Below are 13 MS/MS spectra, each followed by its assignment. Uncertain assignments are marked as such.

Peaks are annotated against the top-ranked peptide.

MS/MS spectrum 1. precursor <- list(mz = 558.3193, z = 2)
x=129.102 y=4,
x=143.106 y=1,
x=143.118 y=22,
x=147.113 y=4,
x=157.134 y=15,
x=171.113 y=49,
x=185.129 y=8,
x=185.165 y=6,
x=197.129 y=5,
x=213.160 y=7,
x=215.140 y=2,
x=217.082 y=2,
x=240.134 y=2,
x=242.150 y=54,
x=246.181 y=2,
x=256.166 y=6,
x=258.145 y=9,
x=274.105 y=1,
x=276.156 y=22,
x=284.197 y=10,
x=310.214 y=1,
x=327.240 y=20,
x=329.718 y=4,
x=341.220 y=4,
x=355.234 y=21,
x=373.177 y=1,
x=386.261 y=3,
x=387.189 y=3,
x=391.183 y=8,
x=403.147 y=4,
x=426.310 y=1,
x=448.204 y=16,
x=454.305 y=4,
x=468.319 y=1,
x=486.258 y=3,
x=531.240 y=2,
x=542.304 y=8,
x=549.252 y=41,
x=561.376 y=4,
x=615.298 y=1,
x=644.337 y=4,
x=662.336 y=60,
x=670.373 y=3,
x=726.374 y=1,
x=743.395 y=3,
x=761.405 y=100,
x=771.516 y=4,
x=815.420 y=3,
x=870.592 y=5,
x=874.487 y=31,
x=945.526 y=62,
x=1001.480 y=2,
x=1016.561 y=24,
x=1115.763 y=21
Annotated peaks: 129.102 y1-H2O; 143.118 a2; 147.113 y1; 157.134 int. AI-CO; 171.113 b2; 185.129 int. AI; 185.165 int. IV-CO; 197.129 int. IT-H2O; 213.160 int. IV; 215.140 int. IT; 242.150 b3; 256.166 int. AAI; 258.145 y2-H2O; 274.105 int. TGN(deam); 276.156 y2; 284.197 int. AIV; 327.240 a4; 355.234 b4; 387.189 int. ITGN(deam); 391.183 y3; 403.147 int. TGN(deam)E; 426.310 a5; 448.204 y4; 454.305 b5; 531.240 y5-H2O; 549.252 y5; 662.336 y6; 743.395 y7-H2O; 761.405 y7; 874.487 y8; 945.526 y9; 1016.561 y10
Best hit: VAAIVITGN(deam)EK
Posterior probability: 99%
PTMs: deamidation on N9
Error: +0.6 ppm
Protein match: Probable enoyl-CoA hydratase, mitochondrial (LOC113492184, A0A7E5VAL7)

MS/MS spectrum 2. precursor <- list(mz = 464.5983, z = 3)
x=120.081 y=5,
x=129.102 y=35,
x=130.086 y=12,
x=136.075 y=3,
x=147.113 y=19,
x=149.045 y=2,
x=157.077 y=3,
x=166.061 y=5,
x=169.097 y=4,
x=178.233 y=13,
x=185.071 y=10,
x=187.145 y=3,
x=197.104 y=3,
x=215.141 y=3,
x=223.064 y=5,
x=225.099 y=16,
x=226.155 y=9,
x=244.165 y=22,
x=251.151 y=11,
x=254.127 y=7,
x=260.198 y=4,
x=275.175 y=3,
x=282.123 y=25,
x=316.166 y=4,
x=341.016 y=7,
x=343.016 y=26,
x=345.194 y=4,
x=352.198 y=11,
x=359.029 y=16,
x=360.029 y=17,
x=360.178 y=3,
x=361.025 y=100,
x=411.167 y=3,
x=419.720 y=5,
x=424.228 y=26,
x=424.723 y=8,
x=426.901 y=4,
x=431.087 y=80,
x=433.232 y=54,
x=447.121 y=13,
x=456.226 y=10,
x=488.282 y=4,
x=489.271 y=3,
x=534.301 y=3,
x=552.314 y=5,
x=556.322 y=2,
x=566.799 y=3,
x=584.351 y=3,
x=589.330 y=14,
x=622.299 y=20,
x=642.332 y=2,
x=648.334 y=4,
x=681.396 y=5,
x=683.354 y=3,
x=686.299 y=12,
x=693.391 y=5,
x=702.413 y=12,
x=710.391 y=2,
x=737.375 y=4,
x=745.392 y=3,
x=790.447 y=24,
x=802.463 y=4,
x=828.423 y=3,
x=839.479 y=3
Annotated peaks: 129.102 y1-H2O; 130.086 y1-NH3; 147.113 y1; 197.104 a2; 225.099 b2; 260.198 y2; 345.194 b6++; 488.282 y4; 534.301 b5-H2O; 552.314 b5; 589.330 y5; 702.413 y6; 802.463 b7; 839.479 y7
Best hit: SHTLLHLTNNLK at M+1
Posterior probability: 60%
Other contenders: SHTLLHITNNLK at M+1 (prob. 25%)

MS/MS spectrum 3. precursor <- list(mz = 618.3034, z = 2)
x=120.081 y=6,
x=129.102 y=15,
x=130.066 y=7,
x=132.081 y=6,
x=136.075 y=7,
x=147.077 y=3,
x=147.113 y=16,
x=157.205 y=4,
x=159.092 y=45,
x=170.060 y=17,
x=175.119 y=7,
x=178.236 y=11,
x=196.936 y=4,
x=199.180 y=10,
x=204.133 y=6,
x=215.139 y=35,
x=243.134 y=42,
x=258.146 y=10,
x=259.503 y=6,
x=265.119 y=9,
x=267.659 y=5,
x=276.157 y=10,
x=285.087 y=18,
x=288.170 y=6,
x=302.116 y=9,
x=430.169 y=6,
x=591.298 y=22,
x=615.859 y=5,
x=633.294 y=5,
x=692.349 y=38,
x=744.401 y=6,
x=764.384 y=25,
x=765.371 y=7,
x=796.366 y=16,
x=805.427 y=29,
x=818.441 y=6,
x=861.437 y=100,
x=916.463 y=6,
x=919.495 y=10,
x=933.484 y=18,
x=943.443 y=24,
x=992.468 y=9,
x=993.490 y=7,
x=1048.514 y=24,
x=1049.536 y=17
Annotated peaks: 129.102 y1-H2O; 147.113 y1; 159.092 imm(W); 258.146 y2-H2O; 276.157 y2; 302.116 b2; 430.169 b3; 591.298 y5; 692.349 y6; 805.427 y7; 916.463 y8-NH3; 933.484 y8; 1048.514 y9
Best hit: WDQLTSLDEK at M+1
Posterior probability: 99%
PTMs: none
Protein match: Damage-control phosphatase ARMT1 (LOC113505543, A0A7E5WTF8)

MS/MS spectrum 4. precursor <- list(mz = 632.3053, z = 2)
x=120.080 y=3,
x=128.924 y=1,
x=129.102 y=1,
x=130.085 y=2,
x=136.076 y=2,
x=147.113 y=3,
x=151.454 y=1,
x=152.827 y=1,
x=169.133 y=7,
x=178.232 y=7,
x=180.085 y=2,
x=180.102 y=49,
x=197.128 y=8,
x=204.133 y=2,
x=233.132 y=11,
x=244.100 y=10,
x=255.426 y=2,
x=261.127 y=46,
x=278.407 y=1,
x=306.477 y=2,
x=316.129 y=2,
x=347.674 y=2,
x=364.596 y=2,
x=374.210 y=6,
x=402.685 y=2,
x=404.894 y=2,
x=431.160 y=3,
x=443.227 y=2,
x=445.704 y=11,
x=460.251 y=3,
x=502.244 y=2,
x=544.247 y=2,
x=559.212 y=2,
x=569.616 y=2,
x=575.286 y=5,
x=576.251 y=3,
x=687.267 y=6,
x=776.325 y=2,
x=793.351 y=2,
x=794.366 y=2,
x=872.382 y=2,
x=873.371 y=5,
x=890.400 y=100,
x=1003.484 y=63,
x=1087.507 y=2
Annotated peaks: 129.102 y1-H2O; 130.085 y1-NH3; 147.113 y1; 197.128 b2-CH4SO; 204.133 y2; 233.132 a2; 261.127 b2; 316.129 int. PW(diox); 374.210 b3; 443.227 y4-NH3; 445.704 y7++; 460.251 y4; 502.244 y8++; 559.212 int. PW(diox)DQ; 576.251 int. M(ox)LPW(diox); 776.325 y6-NH3; 793.351 y6; 872.382 y7-H2O; 873.371 y7-NH3; 890.400 y7; 1003.484 y8
Best hit: IM(ox)LPW(diox)DQQGK
Posterior probability: 90%
PTMs: oxidation on M2 and dioxidation on W5
Error: -0.4 ppm

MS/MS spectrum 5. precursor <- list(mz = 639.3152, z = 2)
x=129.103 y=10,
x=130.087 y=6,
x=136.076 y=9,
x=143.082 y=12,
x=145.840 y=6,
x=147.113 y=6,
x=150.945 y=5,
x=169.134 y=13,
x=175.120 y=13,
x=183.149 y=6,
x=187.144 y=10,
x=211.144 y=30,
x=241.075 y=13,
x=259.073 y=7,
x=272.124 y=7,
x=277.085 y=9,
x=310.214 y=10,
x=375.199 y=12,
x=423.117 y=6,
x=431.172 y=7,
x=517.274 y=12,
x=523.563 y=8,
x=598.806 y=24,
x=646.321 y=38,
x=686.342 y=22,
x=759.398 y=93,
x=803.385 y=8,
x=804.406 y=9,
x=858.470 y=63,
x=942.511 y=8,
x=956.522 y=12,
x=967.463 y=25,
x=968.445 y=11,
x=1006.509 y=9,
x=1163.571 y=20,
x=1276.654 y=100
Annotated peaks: 143.082 b2; 175.120 y1; 272.124 b3; 517.274 y4; 646.321 y5; 759.398 y6; 858.470 y7
Best hit: AAEM(ox)VLENVER at M+1
Posterior probability: 99%
PTMs: oxidation on M4
Protein match: Sperm-associated antigen 7 homolog (LOC113498311, A0A7E5W0F2)

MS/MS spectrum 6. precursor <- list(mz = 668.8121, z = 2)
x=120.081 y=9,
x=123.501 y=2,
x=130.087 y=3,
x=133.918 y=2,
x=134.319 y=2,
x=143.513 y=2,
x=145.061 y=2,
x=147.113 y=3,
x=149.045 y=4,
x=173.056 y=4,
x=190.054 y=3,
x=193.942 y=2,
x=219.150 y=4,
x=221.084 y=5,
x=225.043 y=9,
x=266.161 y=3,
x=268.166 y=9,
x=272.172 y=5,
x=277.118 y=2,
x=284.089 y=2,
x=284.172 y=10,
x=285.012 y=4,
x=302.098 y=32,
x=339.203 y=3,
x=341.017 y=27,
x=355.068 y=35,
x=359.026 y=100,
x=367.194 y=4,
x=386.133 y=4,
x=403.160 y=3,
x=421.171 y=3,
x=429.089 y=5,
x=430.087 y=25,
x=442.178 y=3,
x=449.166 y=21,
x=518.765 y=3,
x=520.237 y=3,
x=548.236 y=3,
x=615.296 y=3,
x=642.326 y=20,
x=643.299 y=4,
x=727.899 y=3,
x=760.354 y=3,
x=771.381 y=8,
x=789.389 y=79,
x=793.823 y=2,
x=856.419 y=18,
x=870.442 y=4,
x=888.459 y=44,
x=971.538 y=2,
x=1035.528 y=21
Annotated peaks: 120.081 imm(F); 130.087 y1-NH3; 145.061 a2; 147.113 y1; 173.056 b2; 266.161 y2-H2O; 277.118 int. EF; 284.089 b3-H2O; 284.172 y2; 302.098 b3; 421.171 a4; 449.166 b4; 548.236 b5; 642.326 y5; 771.381 y6-H2O; 789.389 y6; 870.442 y7-H2O; 888.459 y7; 1035.528 y8
Best hit: N(deam)GEFVFTQEHK
Posterior probability: 98%
PTMs: deamidation on N1
Error: +0.1 ppm
Protein match: DNA polymerase (LOC113492873, A0A7E5VDK4)

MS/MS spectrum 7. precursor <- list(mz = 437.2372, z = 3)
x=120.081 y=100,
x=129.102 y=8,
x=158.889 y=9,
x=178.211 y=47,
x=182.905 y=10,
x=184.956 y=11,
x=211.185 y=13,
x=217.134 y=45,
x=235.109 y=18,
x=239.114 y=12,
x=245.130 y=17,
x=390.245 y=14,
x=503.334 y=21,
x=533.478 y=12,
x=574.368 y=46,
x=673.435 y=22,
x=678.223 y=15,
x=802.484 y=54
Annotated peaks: 120.081 imm(F); 129.102 y1-H2O; 217.134 int. PF-CO; 235.109 a2; 245.130 int. PF; 390.245 y3; 503.334 y4; 574.368 y5; 673.435 y6; 802.484 y7
Best hit: FDPFEVAISRK at M+1
Posterior probability: 99%
PTMs: none

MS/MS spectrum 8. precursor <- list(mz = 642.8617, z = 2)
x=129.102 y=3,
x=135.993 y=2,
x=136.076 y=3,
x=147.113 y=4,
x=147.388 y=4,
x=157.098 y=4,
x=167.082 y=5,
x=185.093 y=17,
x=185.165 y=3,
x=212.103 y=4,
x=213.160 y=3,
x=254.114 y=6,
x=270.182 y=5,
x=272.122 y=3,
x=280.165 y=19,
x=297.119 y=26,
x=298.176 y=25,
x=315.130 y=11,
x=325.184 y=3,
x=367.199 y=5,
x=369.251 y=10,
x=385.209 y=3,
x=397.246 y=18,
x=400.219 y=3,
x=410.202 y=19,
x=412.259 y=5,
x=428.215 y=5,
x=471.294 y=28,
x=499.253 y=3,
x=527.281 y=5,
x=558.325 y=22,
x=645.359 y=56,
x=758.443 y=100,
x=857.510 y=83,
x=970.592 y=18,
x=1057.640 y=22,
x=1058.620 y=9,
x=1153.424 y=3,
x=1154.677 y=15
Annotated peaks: 129.102 y1-H2O; 147.113 y1; 157.098 int. PS-CO; 167.082 int. PS-H2O; 185.093 int. PS; 185.165 int. LV-CO; 212.103 int. PN; 213.160 int. LV; 254.114 int. SSP-H2O; 272.122 int. SSP; 280.165 int. PSL-H2O; 297.119 b3-H2O; 298.176 int. PSL; 315.130 b3; 385.209 int. ISSP; 397.246 int. PSLV; 400.219 a4; 410.202 b4-H2O; 428.215 b4; 471.294 y4; 527.281 b5; 558.325 y5; 645.359 y6; 758.443 y7; 857.510 y8; 970.592 y9; 1154.677 y11
Best hit: (carb)-SPSLVISSPNIK
Posterior probability: 85%
PTMs: carbamylation on the N-terminus
Error: +0.3 ppm
Protein match: Inositol-3-phosphate synthase (LOC113499177, A0A7E5W4A1)

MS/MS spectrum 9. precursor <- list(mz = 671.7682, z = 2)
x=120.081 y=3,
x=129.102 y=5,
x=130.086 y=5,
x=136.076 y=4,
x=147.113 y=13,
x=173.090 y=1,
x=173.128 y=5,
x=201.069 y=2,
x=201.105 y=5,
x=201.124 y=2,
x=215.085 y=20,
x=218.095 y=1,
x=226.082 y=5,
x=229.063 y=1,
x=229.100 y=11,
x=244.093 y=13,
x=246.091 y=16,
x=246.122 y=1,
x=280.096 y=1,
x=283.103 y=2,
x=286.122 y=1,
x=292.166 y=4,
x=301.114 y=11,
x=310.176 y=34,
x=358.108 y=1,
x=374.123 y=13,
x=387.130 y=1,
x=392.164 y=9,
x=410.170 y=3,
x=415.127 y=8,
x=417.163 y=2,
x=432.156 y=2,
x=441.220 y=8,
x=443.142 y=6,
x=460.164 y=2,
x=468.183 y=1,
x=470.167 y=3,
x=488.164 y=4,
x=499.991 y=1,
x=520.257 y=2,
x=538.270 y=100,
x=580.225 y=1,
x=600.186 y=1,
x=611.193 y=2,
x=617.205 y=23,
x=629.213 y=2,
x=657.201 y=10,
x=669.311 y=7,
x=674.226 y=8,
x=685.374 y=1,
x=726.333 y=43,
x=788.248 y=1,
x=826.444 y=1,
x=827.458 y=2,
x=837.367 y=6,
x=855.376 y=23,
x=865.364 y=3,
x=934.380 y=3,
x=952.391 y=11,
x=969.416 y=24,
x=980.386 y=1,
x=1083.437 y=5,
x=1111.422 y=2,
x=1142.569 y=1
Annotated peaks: 129.102 y1-H2O; 130.086 y1-NH3; 136.076 imm(Y); 147.113 y1; 201.105 int. MP-CO; 215.085 a2; 218.095 int. MN-CO; 226.082 int. NE-H2O; 229.100 int. MP; 244.093 int. NE; 246.091 int. MN; 283.103 int. NEG-H2O; 286.122 int. GMP; 292.166 y2-H2O; 301.114 int. NEG; 310.176 y2; 374.123 b3; 392.164 int. PMY; 417.163 int. GMPM; 432.156 int. MNEG; 441.220 y3; 488.164 b4; 520.257 y4-H2O; 538.270 y4; 600.186 b5-NH3; 617.205 b5; 657.201 b6-NH3; 669.311 y5; 674.226 b6; 726.333 y6; 788.248 b7-NH3; 837.367 y7-H2O; 855.376 y7; 952.391 y8-NH3; 969.416 y8; 1083.437 y9-NH3
Best hit: C(pyrocam)VMNEGMPMYK
Posterior probability: 75%

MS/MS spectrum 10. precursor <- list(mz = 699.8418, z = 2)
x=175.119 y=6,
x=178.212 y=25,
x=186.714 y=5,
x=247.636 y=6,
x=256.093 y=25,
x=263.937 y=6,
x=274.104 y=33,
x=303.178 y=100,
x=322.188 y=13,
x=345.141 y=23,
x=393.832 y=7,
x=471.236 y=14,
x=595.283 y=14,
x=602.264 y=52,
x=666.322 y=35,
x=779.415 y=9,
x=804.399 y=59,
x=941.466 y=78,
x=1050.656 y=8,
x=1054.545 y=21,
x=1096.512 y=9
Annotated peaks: 175.119 y1; 256.093 b3-H2O; 274.104 b3; 303.178 y2; 322.188 int. ALH; 345.141 b4; 471.236 y7++; 595.283 b6; 602.264 y4-H2O; 666.322 b7; 779.415 b8; 804.399 y6; 941.466 y7; 1054.545 y8; 1096.512 b10
Best hit: DSAALHALW(ox)DQR
Posterior probability: 70%

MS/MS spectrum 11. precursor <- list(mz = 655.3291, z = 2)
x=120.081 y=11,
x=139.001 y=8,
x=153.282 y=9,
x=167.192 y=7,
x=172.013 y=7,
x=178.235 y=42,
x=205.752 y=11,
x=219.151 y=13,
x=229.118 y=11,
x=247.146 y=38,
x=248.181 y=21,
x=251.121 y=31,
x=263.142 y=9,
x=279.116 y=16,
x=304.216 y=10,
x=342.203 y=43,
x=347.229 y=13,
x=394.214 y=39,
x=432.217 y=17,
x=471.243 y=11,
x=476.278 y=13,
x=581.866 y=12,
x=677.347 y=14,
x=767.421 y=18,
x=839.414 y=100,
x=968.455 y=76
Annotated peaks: 229.118 b2; 342.203 b3; 347.229 y3; 471.243 b4; 839.414 y7; 968.455 y8
Best hit: (fo)-SLLEYAEESIK
Posterior probability: 45%
Other contenders: (fo)-SLLEYAEESLK (prob. 45%)

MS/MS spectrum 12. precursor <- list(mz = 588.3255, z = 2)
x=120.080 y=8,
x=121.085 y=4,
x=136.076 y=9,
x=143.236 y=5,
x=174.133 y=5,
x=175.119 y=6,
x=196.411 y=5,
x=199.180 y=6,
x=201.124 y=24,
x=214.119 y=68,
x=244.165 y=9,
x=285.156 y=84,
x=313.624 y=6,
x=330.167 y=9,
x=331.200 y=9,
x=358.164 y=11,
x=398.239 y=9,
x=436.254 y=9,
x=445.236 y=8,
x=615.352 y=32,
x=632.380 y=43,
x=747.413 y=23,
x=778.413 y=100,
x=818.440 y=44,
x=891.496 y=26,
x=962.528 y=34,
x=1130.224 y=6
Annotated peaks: 136.076 imm(Y); 214.119 b2; 244.165 y2; 285.156 b3; 331.200 y3; 398.239 b4; 445.236 y4; 615.352 y6; 778.413 y7; 891.496 y8; 962.528 y9
Best hit: (carb)-GIALYGLNSPK
Posterior probability: 85%
PTMs: carbamylation on the N-terminus
Error: +1.6 ppm
Protein match: Enoyl-CoA hydratase domain-containing protein 2, mitochondrial (LOC113508097, A0A7E5X363)

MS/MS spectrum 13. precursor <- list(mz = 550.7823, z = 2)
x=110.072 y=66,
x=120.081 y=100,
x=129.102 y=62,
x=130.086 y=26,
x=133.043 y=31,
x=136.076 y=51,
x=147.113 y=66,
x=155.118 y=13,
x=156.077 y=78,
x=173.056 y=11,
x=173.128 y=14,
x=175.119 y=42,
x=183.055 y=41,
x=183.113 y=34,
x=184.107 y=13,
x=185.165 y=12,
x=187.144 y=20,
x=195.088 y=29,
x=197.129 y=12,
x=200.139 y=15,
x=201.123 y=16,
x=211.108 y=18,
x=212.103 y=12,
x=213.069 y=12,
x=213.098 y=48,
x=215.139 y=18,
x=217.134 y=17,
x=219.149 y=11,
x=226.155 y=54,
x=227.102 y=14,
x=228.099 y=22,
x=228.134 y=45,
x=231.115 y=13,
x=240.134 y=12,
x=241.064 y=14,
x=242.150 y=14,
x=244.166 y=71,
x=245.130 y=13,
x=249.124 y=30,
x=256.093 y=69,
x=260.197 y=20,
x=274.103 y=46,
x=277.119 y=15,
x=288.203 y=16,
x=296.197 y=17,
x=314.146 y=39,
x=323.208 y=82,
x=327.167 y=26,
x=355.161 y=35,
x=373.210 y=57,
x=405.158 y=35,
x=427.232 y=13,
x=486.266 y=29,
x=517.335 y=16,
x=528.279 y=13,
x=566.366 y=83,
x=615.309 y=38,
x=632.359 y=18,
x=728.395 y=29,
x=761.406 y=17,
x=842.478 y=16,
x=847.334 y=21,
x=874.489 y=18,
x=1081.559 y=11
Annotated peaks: 110.072 imm(H); 156.077 y1; 173.056 b2; 195.088 y2-H2O; 213.098 y2; 256.093 b3-H2O; 274.103 b3; 314.146 y3; 355.161 b4-H2O; 373.210 int. TLTG; 427.232 y4; 528.279 y5; 615.309 y6; 728.395 y7
Best hit: DGTVISTLTGH
Posterior probability: 99%
PTMs: none
Error: -0.8 ppm
Termini: one end was not made by the enzyme

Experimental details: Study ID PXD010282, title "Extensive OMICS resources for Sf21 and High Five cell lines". Organisms in this study: Spodoptera frugiperda and Trichoplusia ni. The protease used was trypsin. Processing: isotope clusters collapsed and converted to charge 1; other peaks left as measured.